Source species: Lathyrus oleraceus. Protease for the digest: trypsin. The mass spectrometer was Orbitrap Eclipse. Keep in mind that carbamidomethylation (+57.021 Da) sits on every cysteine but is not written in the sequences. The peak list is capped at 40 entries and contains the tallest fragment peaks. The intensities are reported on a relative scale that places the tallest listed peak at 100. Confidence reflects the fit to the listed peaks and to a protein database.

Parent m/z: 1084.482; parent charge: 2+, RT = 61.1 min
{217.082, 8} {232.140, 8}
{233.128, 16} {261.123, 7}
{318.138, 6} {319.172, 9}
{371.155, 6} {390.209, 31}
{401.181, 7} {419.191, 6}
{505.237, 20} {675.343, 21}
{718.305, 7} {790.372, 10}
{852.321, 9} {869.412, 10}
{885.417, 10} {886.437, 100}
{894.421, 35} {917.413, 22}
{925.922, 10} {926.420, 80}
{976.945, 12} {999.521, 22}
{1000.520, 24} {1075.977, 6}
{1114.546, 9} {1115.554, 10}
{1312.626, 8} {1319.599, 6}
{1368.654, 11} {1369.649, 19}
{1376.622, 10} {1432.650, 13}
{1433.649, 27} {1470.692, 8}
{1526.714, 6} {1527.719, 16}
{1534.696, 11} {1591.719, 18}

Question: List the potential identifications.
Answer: TDTPYGTGGGM[Oxidation]DLPNGLDASGR
Match confidence: 99%

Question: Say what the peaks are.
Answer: 217.082: b2; 232.140: y2; 233.128: int(PY-CO); 261.123: int(PY); 319.172: y3; 390.209: y4; 419.191: int(TPYG); 505.237: y5; 675.343: y7; 718.305: b7-H2O; 869.412: y9-NH3; 886.437: y9; 917.413: y19-NH3 2+; 925.922: y19 2+; 999.521: y10; 1000.520: y10 M+1; 1075.977: parent-NH3 2+; 1114.546: y11; 1115.554: y11 M+1; 1368.654: y15-CH4SO; 1432.650: y15; 1526.714: y17-CH4SO

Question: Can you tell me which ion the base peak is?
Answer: m/z 886.437 represents y9, namely the last 9 residues (PNGLDASGR), charge 1+.

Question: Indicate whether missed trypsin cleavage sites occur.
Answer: There are none.

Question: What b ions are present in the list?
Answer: b2.

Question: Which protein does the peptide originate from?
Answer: Photosystem II 10 kDa polypeptide, chloroplastic (KIW84_010153, A0A9D5BDU1, Pisum sativum), residues 45 to 66.